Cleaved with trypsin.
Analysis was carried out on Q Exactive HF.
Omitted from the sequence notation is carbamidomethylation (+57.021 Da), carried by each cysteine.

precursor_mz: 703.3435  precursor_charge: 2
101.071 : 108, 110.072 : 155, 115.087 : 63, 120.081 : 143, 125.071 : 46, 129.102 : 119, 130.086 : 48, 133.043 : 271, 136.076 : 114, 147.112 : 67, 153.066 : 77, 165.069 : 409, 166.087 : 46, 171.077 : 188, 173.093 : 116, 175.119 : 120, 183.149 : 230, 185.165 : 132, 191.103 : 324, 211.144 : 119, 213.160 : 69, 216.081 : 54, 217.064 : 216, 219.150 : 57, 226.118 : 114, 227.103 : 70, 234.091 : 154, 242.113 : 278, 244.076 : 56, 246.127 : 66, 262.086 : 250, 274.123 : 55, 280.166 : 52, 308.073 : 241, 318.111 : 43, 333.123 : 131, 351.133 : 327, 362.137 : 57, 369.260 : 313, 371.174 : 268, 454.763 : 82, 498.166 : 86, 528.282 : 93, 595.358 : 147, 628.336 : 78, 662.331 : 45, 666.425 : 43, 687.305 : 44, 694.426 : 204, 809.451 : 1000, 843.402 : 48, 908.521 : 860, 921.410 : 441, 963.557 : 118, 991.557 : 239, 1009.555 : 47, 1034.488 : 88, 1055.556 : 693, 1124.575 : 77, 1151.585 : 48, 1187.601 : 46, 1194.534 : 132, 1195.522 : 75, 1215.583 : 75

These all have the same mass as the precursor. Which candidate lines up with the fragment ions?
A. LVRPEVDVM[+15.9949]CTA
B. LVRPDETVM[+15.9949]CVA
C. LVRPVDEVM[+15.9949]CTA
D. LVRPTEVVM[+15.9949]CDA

The peptide is LVRPEVDVM[+15.9949]CTA (A). Matched ions (b and y): 13 for A, 2 for B, 11 for C and 2 for D.

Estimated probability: 0.99
Fragment matches: 191.103 y2+ | 351.133 y3+ | 498.166 y4+ | 213.160 b2+ | 369.260 b3+ | 595.358 b5+ | 694.426 b6+ | 809.451 b7+ | 908.521 b8+ | 454.763 b8++ | 1055.556 b9+ | 528.282 b9++ | 1215.583 b10+ | 173.093 y2-H2O+ | 333.123 y3-H2O+ | 991.557 b9-CH4SO+ | 1151.585 b10-CH4SO+ | 185.165 a2+ | 666.425 a6+ | 227.103 int(PE) | 234.091 int(CT-CO) | 244.076 int(CT-H2O) | 262.086 int(CT) | 308.073 int(M[+15.9949]C) | 362.137 int(DVM[+15.9949]) | 687.305 int(PEVDVM[+15.9949]) | 133.043 imm. C(cam)